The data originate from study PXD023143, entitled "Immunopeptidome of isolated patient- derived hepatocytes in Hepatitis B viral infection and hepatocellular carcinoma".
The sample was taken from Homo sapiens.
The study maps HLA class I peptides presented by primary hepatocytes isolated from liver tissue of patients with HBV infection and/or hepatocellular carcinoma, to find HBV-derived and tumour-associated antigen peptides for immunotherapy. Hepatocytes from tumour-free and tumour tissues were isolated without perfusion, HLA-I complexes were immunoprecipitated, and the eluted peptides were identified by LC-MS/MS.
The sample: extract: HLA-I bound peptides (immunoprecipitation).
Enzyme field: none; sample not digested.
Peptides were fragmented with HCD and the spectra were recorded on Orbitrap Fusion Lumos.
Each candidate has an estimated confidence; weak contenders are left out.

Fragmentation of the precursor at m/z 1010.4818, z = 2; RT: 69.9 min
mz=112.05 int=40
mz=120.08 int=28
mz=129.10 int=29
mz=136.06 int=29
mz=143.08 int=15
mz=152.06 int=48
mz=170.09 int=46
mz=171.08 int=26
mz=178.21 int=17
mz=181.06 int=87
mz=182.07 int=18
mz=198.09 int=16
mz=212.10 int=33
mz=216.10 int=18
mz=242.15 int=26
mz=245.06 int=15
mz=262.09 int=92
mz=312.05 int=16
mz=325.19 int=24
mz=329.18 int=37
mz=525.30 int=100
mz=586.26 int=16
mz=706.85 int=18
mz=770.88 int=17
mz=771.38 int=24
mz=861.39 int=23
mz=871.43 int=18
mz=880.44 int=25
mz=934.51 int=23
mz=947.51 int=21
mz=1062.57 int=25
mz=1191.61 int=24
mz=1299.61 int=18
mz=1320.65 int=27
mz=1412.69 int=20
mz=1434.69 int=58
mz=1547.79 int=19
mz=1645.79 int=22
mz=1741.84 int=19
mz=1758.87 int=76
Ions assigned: 934.51 = y_8+, 1062.57 = y_9+, 1191.61 = y_10+, 1320.65 = y_11+, 1434.69 = y_12+, 1547.79 = y_13+, 1758.87 = y_15+, 262.09 = b_2+, 586.26 = b_5+, 329.18 = y_3-H2O+, 1741.84 = y_15-NH3+, 871.43 = y_15-NH3++, 198.09 = b_2-CH4SO+, 245.06 = b_2-NH3+, 325.19 = PNL internal, 120.08 = Imm-F
Best hit: NM[Oxidation]PNLNEEQRNGFIQSL
Confidence: very likely, 90%
Mass error: +0.5 ppm | Bond coverage: 7 of 16 | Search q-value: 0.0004 | Species: Staphylococcus aureus | Measured neutral mass: 2018.949 Da | Stretches of unproven order: N1-M2, P3-N4, R10-L17